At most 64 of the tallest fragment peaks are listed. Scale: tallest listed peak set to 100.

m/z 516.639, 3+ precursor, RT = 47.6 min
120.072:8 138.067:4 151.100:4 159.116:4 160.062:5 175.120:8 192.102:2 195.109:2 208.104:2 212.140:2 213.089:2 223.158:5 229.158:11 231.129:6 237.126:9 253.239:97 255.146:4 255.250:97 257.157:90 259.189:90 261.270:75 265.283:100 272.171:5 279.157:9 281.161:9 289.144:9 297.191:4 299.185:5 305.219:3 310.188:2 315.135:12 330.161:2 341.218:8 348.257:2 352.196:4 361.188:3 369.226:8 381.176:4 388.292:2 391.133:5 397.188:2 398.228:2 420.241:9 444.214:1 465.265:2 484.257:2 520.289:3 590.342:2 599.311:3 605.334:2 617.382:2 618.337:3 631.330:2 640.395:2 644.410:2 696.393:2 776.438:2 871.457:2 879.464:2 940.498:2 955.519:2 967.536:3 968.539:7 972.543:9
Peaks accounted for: 175.12 = y1, 272.17 = y2, 369.23 = y3, 420.24 = b1, 618.34 = b3, 590.34 = b5 2+, 255.15 = y2-NH3, 352.20 = y3-NH3
Best hit: [TMTpro]-DPTEK[TMTpro]PPR (fairly high, 90%)
PTMs: a TMTpro tag on the N-terminus and a TMTpro tag on K5 | Calculated mass: 1546.8964 Da | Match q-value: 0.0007 | Order taken from the database: P2-T3, E4-K5

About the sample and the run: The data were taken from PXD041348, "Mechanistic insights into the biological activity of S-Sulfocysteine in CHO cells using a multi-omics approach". The analysed material came from Cricetulus griseus. Conditions of this sample: run type: fraction series; strain: CHO-K1 GS; material: cells; extract: tryptic peptides, high pH reversed-phase fraction; fraction: fraction 2. For digestion, trypsin was used. The mass spectrometer was timsTOF Pro.